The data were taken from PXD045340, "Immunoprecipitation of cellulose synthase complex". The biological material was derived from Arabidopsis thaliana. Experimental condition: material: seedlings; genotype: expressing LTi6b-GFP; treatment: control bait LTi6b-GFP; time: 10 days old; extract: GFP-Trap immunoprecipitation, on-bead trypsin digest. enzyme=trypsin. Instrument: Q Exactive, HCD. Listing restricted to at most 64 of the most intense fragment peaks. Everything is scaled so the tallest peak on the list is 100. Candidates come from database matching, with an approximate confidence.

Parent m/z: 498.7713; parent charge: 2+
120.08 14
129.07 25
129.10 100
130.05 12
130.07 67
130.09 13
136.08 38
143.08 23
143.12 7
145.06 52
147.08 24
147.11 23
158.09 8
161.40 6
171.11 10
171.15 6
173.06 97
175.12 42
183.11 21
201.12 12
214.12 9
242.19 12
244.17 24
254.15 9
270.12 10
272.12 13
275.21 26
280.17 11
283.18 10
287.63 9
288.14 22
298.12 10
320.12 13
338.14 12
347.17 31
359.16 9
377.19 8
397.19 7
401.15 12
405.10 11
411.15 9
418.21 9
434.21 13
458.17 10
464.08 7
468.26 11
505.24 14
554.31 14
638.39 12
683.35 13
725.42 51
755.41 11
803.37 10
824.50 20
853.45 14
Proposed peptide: [+43.0058]-EVSSYLKK, 90%
Chemical formula: C44H73N11O15; Calculated mass: 995.5288 Da; Mass error: -0.7 ppm; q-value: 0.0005; Residues whose order the peaks leave open: S4-L6
Peak assignments:
- 147.11: y1
- 275.21: y2
- 638.39: y5
- 725.42: y6
- 824.50: y7
- 173.06: b1
- 272.12: b2
- 359.16: b3
- 129.10: y1-H2O
- 130.09: y1-NH3
- 145.06: a1
- 320.12: internal SSY-H2O
- 338.14: internal SSY
- 136.08: imm(Y)